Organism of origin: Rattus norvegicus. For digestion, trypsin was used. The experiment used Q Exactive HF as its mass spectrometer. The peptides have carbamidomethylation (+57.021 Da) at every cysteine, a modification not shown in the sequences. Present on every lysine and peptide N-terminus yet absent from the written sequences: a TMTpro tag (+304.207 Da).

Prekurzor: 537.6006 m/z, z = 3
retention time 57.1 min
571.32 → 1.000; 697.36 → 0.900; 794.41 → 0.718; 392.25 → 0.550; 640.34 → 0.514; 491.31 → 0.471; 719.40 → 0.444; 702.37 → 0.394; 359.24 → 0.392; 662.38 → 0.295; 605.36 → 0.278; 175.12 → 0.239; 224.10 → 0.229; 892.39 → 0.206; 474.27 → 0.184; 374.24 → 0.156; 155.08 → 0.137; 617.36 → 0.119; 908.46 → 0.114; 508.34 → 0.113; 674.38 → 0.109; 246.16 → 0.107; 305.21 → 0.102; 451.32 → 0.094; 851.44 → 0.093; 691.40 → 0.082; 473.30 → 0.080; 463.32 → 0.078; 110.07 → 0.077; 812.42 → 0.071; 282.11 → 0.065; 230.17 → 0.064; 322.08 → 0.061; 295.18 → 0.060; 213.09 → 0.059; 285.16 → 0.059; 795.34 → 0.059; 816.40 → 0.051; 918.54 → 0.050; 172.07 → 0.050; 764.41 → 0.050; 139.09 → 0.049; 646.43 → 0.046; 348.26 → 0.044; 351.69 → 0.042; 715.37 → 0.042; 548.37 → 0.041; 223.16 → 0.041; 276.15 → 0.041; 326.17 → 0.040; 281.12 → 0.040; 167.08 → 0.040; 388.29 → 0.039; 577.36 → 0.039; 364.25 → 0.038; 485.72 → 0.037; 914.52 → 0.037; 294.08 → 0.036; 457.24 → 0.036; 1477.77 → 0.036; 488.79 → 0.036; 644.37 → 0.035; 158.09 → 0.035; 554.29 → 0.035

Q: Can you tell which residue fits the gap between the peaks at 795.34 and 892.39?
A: The peaks are 97.05 apart, matching proline (P) with residue mass 97.05.

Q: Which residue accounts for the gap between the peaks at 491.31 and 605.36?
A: Spacing 114.05 -> asparagine (N), residue mass 114.04.

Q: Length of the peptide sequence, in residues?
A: 13 residues in total.

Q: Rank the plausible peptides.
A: {"SVNGGPGS(+79.97)PDLAR": "99%"}

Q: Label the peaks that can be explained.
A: {"175.12": "y1", "246.16": "y2", "359.24": "y3", "474.27": "y4", "571.32": "y5", "795.34": "y7", "892.39": "y8", "392.25": "b1", "491.31": "b2", "605.36": "b3", "662.38": "b4", "719.40": "b5", "158.09": "y1-NH3", "457.24": "y4-NH3", "554.29": "y5-NH3", "640.34": "y6-H3PO4", "697.36": "y7-H3PO4", "794.41": "y8-H3PO4", "851.44": "y9-H3PO4", "908.46": "y10-H3PO4", "473.30": "b2-H2O", "644.37": "b4-H2O", "702.37": "b5-NH3", "364.25": "a1", "463.32": "a2", "577.36": "a3", "691.40": "a5", "155.08": "int. GP", "172.07": "int. NG", "213.09": "int. PD", "322.08": "int. PGS(+79.97)", "326.17": "int. PDL", "305.21": "cleaved tag"}

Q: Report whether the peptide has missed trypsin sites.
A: No, none.

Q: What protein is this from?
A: Protocadherin 7 (Pcdh7, A0A8I6AB03), residues 982 to 994.